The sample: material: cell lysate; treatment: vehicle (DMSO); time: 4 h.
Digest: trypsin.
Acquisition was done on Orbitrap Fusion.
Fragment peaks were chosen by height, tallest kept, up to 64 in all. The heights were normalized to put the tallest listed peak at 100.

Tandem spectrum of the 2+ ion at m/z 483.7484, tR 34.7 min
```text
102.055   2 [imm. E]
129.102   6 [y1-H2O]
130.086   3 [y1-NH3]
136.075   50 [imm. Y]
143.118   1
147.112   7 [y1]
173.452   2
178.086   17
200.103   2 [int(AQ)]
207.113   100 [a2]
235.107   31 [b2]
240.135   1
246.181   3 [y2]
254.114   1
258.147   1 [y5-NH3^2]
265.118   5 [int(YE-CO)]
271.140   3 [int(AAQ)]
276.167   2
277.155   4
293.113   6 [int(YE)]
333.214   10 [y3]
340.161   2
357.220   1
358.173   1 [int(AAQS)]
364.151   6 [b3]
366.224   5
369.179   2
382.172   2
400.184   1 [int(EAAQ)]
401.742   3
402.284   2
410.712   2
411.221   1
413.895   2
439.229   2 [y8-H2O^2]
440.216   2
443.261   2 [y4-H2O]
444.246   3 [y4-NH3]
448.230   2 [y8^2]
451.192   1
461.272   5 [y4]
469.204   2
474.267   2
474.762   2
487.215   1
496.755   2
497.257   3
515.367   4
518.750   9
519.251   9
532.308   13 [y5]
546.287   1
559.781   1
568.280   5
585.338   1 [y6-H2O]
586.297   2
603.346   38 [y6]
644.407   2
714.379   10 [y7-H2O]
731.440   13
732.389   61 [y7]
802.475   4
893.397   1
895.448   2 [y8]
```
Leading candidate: AYEAAQSVK
Confidence in the match: very high, 99%
Competing matches: none close
Monoisotopic mass: 965.4818 Da | Mass error: +0.5 ppm | Cleavages seen: 8 of 8 | Organism: Enterocloster hominis | Measured neutral mass: 965.482 Da | Stretches of unproven order: none
Probably mixed in: YASEIVRK (2+, m/z 483.27): y3 (402.284), y4 (515.367), y5 (644.407), y6 (731.440), y7 (802.475)